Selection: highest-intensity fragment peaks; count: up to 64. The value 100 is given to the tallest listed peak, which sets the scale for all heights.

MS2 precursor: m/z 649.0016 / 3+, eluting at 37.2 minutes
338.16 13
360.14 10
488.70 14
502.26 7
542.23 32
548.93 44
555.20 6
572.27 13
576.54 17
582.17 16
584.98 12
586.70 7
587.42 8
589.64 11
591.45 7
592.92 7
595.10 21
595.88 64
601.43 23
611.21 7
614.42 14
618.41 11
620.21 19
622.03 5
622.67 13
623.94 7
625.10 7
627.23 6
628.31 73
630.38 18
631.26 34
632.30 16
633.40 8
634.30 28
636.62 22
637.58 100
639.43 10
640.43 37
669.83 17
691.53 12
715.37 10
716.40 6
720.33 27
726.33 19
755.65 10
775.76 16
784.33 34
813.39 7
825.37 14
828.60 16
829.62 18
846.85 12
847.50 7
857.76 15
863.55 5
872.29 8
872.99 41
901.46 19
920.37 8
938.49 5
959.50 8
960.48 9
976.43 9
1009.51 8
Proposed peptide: GSSFQTVSALH[Carbamidomethyl]RENLNK [45%]; GSSFQTVSALHRE[Carbamidomethyl]NLNK [35%]
The site of the modification is ambiguous.
Observed mass: 1943.983 Da
Annotated peaks, assuming the first: {"576.54": "y9++", "620.21": "y10++", "669.83": "y11++", "784.33": "y13++", "857.76": "y14++", "572.27": "y14+++", "901.46": "y15++", "586.70": "b11++", "960.48": "b10-H2O", "720.33": "y12++ or b13-H2O++"}

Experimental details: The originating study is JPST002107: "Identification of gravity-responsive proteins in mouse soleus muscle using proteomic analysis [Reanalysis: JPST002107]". Biological source: Mus musculus. Sample details: strain: C57BL/6J; material: soleus muscle; treatment: hindlimb unloading. Peptides were produced with trypsin as the protease. The peptides were measured on LTQ Orbitrap Elite. MS2 resolution: low (0.5 m/z tolerance).